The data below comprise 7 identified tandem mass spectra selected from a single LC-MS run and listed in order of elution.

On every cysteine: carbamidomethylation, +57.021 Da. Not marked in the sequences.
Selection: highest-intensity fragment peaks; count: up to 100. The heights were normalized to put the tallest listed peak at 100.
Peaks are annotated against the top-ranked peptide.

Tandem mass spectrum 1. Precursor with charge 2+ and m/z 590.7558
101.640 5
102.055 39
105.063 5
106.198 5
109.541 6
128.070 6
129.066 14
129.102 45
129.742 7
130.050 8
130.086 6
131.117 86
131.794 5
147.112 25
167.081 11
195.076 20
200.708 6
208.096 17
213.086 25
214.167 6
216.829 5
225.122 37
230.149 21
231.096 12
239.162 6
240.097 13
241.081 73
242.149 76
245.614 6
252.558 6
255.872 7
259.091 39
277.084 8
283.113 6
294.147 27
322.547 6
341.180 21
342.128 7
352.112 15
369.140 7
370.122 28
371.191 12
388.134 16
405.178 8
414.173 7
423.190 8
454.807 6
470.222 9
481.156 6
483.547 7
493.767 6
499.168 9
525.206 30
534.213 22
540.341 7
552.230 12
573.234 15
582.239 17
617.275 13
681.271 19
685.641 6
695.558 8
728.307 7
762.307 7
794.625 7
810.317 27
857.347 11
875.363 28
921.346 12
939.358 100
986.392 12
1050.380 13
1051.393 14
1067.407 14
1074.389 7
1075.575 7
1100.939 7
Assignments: 147.112 = y1; 294.147 = y2; 423.190 = y3; 552.230 = y4; 681.271 = y5; 810.317 = y6; 939.358 = y7; 1067.407 = y8; 534.213 = y8(2+); 242.149 = b2; 371.191 = b3; 129.102 = y1-H2O; 130.086 = y1-NH3; 230.149 = y2-CH4SO; 405.178 = y3-H2O; 617.275 = y5-CH4SO; 875.363 = y7-CH4SO; 921.346 = y7-H2O; 1050.380 = y8-NH3; 525.206 = y8-H2O(2+); 225.122 = b2-NH3; 582.239 = p-NH3(2+); 370.122 = int(EEE-H2O); 388.134 = int(EEE); 102.055 = imm(E)
Call: IQEEEEEM[Oxidation]K
Reliability: very high, 99%
Other possibilities: none
Matched intensity: 51% | Order not shown by the fragments: none

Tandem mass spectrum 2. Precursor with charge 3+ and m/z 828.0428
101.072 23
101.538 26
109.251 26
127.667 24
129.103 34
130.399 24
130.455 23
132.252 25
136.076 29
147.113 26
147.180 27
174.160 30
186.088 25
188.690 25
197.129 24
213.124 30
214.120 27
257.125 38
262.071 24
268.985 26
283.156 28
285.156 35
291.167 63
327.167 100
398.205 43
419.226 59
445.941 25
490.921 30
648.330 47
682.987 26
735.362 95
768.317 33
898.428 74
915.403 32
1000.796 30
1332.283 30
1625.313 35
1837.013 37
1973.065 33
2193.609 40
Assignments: 147.113 = y1; 291.167 = y3; 419.226 = y5; 648.330 = y8; 735.362 = y9; 898.428 = y10; 213.124 = b2; 327.167 = b4; 398.205 = b5; 129.103 = y1-H2O; 186.088 = int(GGA); 214.120 = int(VGG); 257.125 = int(GAQ); 285.156 = int(VGGA); 101.072 = imm(Q); 136.076 = imm(Y)
Call: [Acetyl]-AVGGAQQMELDDAQQYSGTAGASGK
Reliability: high, 90%
Other possibilities: none
Matched intensity: 52% | Order not shown by the fragments: A1-V2, Q6-Q15, G18-A20, G21-A22, S23-G24

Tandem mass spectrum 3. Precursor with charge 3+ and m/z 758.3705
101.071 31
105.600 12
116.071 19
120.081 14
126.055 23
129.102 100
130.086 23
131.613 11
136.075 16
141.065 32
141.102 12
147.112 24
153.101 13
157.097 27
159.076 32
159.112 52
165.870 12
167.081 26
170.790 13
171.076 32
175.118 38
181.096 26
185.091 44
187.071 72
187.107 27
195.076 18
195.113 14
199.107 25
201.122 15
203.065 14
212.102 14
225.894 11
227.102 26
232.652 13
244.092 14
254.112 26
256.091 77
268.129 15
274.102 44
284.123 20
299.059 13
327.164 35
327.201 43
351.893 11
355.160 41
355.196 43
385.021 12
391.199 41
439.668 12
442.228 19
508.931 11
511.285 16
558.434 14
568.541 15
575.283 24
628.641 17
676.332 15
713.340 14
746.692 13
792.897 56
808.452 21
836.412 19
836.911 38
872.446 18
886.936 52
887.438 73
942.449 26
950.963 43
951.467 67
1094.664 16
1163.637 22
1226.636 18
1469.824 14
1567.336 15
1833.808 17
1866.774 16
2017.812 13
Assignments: 147.112 = y1; 391.199 = y3; 575.283 = y5; 676.332 = y6; 872.446 = y8; 1226.636 = y11; 792.897 = y15(2+); 836.412 = y16(2+); 886.936 = y17(2+); 950.963 = y18(2+); 187.071 = b2; 274.102 = b3; 129.102 = y1-H2O; 130.086 = y1-NH3; 327.201 = y3-CH4SO; 511.285 = y5-CH4SO; 808.452 = y8-CH4SO; 942.449 = y18-NH3(2+); 256.091 = b3-H2O; 355.160 = b4-H2O; 159.076 = a2; 355.196 = int(PEK); 442.228 = int(SPEK); 101.071 = imm(Q); 887.438 = y17(2+) iso1; 951.467 = y18(2+) iso1
Call: ADSVQTSPSSSPEKPVTPSPM[Oxidation]K
Reliability: very high, 99%
Other possibilities: none
Matched intensity: 51% | Order not shown by the fragments: A1-D2, P8-S11, P12-K14, P15-V16, P18-S19, P20-M21

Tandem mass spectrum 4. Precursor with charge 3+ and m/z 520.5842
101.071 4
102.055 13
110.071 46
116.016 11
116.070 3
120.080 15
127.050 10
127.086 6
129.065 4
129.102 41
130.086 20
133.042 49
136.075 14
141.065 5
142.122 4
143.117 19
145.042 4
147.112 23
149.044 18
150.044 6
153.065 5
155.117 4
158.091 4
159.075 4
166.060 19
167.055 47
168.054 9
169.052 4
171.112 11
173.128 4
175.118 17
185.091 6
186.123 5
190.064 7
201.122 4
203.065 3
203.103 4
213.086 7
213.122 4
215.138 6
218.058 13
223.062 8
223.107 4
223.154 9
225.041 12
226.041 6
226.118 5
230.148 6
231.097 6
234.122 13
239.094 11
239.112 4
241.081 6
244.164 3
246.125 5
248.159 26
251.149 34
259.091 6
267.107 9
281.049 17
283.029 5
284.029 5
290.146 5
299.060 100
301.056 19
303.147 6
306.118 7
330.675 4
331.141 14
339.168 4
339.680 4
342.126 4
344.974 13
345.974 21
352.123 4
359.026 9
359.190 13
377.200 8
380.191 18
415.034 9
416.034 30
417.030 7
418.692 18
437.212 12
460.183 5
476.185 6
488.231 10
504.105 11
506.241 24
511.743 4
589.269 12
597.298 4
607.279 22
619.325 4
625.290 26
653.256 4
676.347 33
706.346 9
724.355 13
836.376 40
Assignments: 147.112 = y1; 248.159 = y2; 377.200 = y3; 506.241 = y4; 619.325 = y5; 676.347 = y6; 836.376 = y7; 418.692 = y7(2+); 251.149 = b2; 380.191 = b3; 437.212 = b4; 625.290 = b6; 724.355 = b7; 129.102 = y1-H2O; 130.086 = y1-NH3; 230.148 = y2-H2O; 116.070 = y2-NH3(2+); 359.190 = y3-H2O; 488.231 = y4-H2O; 607.279 = b6-H2O; 706.346 = b7-H2O; 223.154 = a2; 597.298 = a6; 331.141 = int(CGI); 460.183 = int(CGIE); 102.055 = imm(E); 110.071 = imm(H); 133.042 = imm(C(cam))
Call: IHEGSTVCGIEETK
Reliability: very high, 99%
Other possibilities: none
Matched intensity: 43% | Order not shown by the fragments: I1-H2, S5-T6

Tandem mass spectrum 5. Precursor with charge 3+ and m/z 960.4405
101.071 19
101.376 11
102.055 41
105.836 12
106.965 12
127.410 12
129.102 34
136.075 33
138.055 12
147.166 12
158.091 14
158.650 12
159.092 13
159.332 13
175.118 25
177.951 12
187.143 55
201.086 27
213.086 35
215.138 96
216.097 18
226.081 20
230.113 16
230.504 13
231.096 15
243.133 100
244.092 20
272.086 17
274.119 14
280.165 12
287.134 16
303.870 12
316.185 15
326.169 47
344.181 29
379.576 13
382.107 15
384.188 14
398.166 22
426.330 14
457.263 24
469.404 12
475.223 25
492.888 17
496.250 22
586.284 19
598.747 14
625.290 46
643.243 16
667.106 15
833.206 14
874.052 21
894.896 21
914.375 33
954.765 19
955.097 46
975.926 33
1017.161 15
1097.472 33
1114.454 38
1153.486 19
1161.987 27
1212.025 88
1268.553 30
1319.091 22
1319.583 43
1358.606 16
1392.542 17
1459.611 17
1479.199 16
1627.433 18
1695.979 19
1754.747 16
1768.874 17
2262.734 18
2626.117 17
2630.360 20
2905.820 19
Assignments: 175.118 = y1; 496.250 = y4; 625.290 = y5; 914.375 = y8; 1114.454 = y10; 975.926 = y17(2+); 1097.472 = y19(2+); 1212.025 = y21(2+); 1268.553 = y22(2+); 1319.091 = y23(2+); 243.133 = b2; 344.181 = b3; 457.263 = b4; 158.091 = y1-NH3; 326.169 = b3-H2O; 215.138 = a2; 316.185 = a3; 954.765 = p-NH3(3+); 201.086 = int(AE); 213.086 = int(ET-H2O); 216.097 = int(NE-CO); 226.081 = int(NE-H2O); 230.113 = int(TQ); 231.096 = int(ET); 244.092 = int(NE); 101.071 = imm(Q); 102.055 = imm(E); 136.075 = imm(Y); 955.097 = p-NH3(3+) iso1; 1319.583 = y23(2+) iso1
Call: LETITQNEYSLETDKAESSDEGTYR
Reliability: high, 90%
Other possibilities: none
Matched intensity: 56% | Order not shown by the fragments: L1-E2, T5-Q6, N7-E8, Y9-K15, A16-E17, S18-D20, G22-Y24

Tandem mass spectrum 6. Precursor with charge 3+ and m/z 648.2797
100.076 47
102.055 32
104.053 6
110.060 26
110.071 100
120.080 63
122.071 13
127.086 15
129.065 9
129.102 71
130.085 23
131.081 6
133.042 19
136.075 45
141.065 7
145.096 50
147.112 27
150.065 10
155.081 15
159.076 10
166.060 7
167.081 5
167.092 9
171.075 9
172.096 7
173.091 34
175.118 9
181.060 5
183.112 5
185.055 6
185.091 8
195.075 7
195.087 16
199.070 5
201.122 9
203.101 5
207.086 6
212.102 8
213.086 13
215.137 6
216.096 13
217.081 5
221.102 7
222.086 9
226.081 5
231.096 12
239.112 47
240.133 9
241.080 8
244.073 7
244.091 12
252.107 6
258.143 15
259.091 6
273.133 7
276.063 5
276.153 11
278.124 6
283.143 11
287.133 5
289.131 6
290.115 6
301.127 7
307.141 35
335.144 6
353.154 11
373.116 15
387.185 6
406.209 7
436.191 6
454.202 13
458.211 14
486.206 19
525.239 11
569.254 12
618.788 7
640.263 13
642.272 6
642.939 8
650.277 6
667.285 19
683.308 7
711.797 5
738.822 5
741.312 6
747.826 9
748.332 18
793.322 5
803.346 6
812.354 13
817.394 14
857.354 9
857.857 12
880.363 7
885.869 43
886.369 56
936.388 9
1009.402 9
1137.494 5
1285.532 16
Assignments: 147.112 = y1; 307.141 = y2; 406.209 = y3; 667.285 = y5; 1285.532 = y10; 711.797 = y11(2+); 793.322 = y12(2+); 857.354 = y14(2+); 885.869 = y15(2+); 936.388 = y16(2+); 173.091 = b2; 287.133 = b4; 129.102 = y1-H2O; 130.085 = y1-NH3; 289.131 = y2-H2O; 290.115 = y2-NH3; 155.081 = b2-H2O; 212.102 = b3-H2O; 145.096 = a2; 642.272 = p-H2O(3+); 216.096 = int(TGG); 373.116 = int(PDC); 110.071 = imm(H); 120.080 = imm(F); 133.042 = imm(C(cam)); 136.075 = imm(Y); 857.857 = y14(2+) iso1; 886.369 = y15(2+) iso1
Call: ATGGAYHPDCFVCTVCK
Reliability: very high, 99%
Other possibilities: none
Matched intensity: 49% | Order not shown by the fragments: P8-V12, C13-T14
Further peaks fit a co-eluting peptide: THNTATDNNEEEVKETENMEEK [z=4] - 239.112 = b2; 276.153 = y2; 353.154 = b3; 454.202 = b4; 525.239 = b5; 650.277 = y5; 741.312 = b7; 880.363 = y7; 1009.402 = y8; 1137.494 = y9

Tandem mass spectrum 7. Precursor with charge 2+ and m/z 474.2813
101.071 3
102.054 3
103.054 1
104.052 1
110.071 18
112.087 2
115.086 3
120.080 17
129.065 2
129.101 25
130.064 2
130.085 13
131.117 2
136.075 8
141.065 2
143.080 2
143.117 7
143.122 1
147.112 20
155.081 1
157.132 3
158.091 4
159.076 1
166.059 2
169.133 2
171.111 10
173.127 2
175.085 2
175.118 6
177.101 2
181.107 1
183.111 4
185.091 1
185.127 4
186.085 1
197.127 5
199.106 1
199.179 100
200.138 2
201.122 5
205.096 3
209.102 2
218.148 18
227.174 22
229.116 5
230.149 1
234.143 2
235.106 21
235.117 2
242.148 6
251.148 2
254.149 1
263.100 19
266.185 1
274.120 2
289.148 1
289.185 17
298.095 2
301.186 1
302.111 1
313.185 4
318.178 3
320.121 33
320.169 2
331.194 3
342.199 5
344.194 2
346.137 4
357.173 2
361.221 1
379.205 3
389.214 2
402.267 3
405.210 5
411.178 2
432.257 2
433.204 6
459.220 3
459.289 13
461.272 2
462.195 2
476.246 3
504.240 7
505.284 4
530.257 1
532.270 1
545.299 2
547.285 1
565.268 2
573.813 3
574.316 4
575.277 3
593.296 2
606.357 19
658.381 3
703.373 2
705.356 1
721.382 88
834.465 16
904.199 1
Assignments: 147.112 = y1; 218.148 = y2; 289.185 = y3; 402.267 = y4; 459.289 = y5; 230.149 = y5(2+); 606.357 = y6; 721.382 = y7; 834.465 = y8; 227.174 = b2; 342.199 = b3; 129.101 = y1-H2O; 130.085 = y1-NH3; 200.138 = y2-H2O; 201.122 = y2-NH3; 703.373 = y7-H2O; 199.179 = a2; 115.086 = int(AA-CO); 143.080 = int(AA); 143.117 = int(GL-CO); 157.132 = int(LA-CO); 171.111 = int(GL); 177.101 = int(FG-CO); 185.127 = int(LA); 205.096 = int(FG); 229.116 = int(ID); 235.106 = int(DF-CO); 242.148 = int(GLA); 263.100 = int(DF); 313.185 = int(GLAA); 318.178 = int(FGL); 320.121 = int(DFG); 389.214 = int(FGLA); 433.204 = int(IDFG); 120.080 = imm(F)
Call: LIDFGLAAK
Reliability: very high, 99%
Other possibilities: none
Matched intensity: 75% | Order not shown by the fragments: none

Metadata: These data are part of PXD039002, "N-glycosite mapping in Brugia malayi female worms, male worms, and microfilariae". Taxon: Brugia malayi. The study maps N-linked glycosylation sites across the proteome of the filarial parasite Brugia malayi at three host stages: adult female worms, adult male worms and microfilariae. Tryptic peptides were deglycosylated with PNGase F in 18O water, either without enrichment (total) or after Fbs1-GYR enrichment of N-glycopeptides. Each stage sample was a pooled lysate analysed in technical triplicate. Recorded for this sample: material: whole worms; time: adult male; treatment: PNGase F deglycosylation in 18O water; extract: total tryptic peptides (no enrichment). Proteolytic enzyme: trypsin. MS/MS acquired on Q Exactive.